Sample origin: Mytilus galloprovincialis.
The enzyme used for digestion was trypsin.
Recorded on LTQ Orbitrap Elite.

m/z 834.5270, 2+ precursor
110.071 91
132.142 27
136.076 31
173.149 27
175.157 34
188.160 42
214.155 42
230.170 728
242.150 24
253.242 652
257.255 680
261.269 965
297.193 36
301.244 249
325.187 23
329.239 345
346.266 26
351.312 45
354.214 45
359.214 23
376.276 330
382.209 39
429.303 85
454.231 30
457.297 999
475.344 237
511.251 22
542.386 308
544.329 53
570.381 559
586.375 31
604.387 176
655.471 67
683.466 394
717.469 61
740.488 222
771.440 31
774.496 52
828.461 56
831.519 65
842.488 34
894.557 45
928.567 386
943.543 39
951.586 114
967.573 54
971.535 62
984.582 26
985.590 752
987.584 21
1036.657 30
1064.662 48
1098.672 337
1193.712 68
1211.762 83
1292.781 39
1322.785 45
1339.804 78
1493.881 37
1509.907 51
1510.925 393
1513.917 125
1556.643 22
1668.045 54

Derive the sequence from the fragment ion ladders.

The precursor sits at m/z 834.5270 with charge 2+, so the neutral mass is 1667.039 Da.

The y ions, taken from the C-terminus, build up from water plus a proton (19.018):
y1 376.276: +357.258 = K(+229.16)
y2 475.344: +99.068 = V
y3 604.387: +129.043 = E
y4 717.469: +113.082 = L/I
y5 774.496: +57.027 = G
y6 831.519: +57.023 = G
y7 928.567: +97.048 = P
y8 985.590: +57.023 = G
y9 1098.672: +113.082 = L/I
y10 1211.762: +113.090 = L/I
y11 1339.804: +128.042 = Q
Spacing between the final y ion and MH+: 328.24 = V with the terminal +229.16

b ions, from the N-terminus, starting at a proton (1.007):
b1 329.239: +328.232 = V with the terminal +229.16
b2 457.297: +128.058 = Q
b3 570.381: +113.084 = L/I
b4 683.466: +113.085 = L/I
b5 740.488: +57.022 = G
b7 894.557: +154.069 = possibly G + P
b8 951.586: +57.029 = G
b9 1064.662: +113.076 = L/I
b10 1193.712: +129.050 = E
b11 1292.781: +99.069 = V
Final b -> MH+ less water: 357.26 = K(+229.16)

The spectrum is assigned to [+229.1629]-VQIIGPGGIEVK[+229.1629], calculated mass 1667.039 Da. The ladders do not distinguish L from I.

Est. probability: 99%
Interpreted peaks:
* 457.30 = b2
* 985.59 = y8
* 230.17 = tag ion
* 570.38 = b3
* 683.47 = b4
* 928.57 = y7
* 329.24 = b1
* 1098.67 = y9
* 376.28 = y1
* 542.39 = a3
* 301.24 = a1
* 475.34 = y2
* 740.49 = b5
* 604.39 = y3
* 951.59 = b8
* 429.30 = a2
* 1211.76 = y10
* 1339.80 = y11
* 1193.71 = b10
* 655.47 = a4
* 831.52 = y6
* 717.47 = y4
* 1668.05 = precursor
* 967.57 = y8-H2O
* 774.50 = y5
* 1064.66 = b9
* 894.56 = b7
* 1322.79 = y11-NH3
* 214.16 = internal QI-CO
* 1292.78 = b11
* 586.38 = y3-H2O
* 454.23 = internal PGGIE
* 242.15 = internal QI
* 325.19 = internal IGPG